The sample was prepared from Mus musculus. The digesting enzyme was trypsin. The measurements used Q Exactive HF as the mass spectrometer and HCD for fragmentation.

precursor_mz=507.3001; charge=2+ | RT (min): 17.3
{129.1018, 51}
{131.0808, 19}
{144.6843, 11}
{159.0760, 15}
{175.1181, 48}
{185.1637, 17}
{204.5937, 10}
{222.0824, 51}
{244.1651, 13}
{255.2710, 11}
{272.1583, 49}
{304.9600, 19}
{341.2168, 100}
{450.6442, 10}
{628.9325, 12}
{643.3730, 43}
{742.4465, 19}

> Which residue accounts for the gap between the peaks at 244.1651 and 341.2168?
Gap: 97.0517 | Match: proline (P) | Residue mass: 97.0528

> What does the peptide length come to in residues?
Length: 10 residues.

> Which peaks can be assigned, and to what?
244.1651,y2 +PK
341.2168,y3 +P
643.3730,y6 +SSK
742.4465,y7 +V
159.0760,b2 +SA
272.1583,b3 +L
129.1018,y1-18
131.0808,a2

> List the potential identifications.
SALVSSKPPK, 99%

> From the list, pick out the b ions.
b2 and b3.